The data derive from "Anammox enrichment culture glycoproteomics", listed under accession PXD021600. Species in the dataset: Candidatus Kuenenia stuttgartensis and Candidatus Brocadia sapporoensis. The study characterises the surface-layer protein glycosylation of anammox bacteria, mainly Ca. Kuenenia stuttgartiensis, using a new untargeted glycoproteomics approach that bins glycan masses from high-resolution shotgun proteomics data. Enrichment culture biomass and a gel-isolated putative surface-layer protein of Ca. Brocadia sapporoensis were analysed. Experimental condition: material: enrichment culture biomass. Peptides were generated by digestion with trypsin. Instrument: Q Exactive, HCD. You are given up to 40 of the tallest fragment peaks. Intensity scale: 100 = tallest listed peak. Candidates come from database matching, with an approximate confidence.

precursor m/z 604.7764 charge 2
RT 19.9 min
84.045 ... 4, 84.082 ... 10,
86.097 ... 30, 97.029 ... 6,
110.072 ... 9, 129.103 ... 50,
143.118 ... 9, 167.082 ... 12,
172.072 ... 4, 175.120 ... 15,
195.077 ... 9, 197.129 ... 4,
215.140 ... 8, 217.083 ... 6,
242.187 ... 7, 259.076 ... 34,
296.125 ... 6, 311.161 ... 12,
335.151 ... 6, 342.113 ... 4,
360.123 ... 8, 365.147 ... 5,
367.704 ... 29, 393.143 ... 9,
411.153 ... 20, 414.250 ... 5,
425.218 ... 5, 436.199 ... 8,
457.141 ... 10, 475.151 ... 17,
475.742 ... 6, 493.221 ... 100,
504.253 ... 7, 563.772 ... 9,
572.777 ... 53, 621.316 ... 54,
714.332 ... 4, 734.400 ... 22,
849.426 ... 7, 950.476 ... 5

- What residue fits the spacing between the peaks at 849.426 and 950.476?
  A residue mass of 101.048, that of threonine (T), matches the observed gap of 101.050.

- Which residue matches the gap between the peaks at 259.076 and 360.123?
  Between the peaks lies a gap of 101.047, matching threonine (T), for which the residue mass is 101.048.

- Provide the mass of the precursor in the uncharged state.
  1207.538 Da = 2 × (m/z − 1.00728).

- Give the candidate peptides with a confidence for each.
  * (-17.03)-QM(+15.99)TDLKGTC(+57.02)R [99%]

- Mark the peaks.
  a1: 84.045
imm K-NH3: 84.082
imm L/I: 86.097
y1: 175.120
b2-CH4SO: 195.077
internal-TD: 217.083
internal-LK: 242.187
b2: 259.076
b3-CH4SO: 296.125
y5++: 311.161
y2: 335.151
b3-H2O: 342.113
b3: 360.123
y6++: 367.704
b4-CH4SO: 411.153
y7++: 425.218
y3: 436.199
b4-H2O: 457.141
b4: 475.151
y8++: 475.742
y4: 493.221
prec-CH4SO++: 572.777
y5: 621.316
y6: 734.400
y7: 849.426
y8: 950.476